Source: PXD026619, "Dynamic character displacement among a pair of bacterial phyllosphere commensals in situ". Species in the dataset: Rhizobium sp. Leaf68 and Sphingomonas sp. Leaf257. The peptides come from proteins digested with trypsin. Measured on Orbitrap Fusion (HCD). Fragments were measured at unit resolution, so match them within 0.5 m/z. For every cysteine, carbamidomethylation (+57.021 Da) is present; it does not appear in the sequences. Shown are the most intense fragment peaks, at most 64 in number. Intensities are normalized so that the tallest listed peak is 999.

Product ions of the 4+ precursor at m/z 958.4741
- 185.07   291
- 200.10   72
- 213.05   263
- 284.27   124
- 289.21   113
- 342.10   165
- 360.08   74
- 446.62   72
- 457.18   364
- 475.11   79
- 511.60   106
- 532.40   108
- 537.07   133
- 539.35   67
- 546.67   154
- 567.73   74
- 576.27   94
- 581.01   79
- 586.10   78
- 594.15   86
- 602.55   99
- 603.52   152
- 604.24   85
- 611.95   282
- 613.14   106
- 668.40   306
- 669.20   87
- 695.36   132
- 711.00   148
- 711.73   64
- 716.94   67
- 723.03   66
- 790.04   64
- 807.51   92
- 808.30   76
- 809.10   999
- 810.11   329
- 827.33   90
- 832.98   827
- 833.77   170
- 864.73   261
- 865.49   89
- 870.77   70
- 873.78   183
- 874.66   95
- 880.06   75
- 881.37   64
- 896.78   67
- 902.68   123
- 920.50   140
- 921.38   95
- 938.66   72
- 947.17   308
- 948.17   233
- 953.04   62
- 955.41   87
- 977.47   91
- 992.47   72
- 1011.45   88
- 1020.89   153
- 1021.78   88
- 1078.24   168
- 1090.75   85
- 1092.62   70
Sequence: IVALGHESITSNLPDEDFFEPVGIGTHFLYGGENR (0.99)
Formula: C173H256N44O55
Mass error: +2.2 ppm
Matched intensity: 48%
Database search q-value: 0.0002
Protein: Xanthine dehydrogenase family protein molybdopterin-binding subunit (N4G62_02770, A0ABU5LM02)
Location: 315-349
Neutral mass: 3829.867 Da
Stretches of unproven order: I1-V2, L4-S8, S11-N12, D15-E16, F19-E20, P21-V22, G23-T26, F28-L29, G31-E33, N34-R35
Ions assigned: y2 +NR 289.21, y5 +GGE 532.40, y6 +Y 695.36, y8 +FL 955.41, y9 +H 1092.62, y13++ 711.00, y15++ +PV 809.10, y17++ +FE 947.17, y18++ +F 1020.89, y19++ +D 1078.24, y22+++ +PDE 832.98, y23+++ +L 870.77, b2 +IV 213.05, b3 +A 284.27, b8 807.51, b9 +I 920.50, b10++ +T 511.60, b12++ +SN 611.95, b13++ +L 668.40, b14++ +P 716.94, b9 isotope 921.38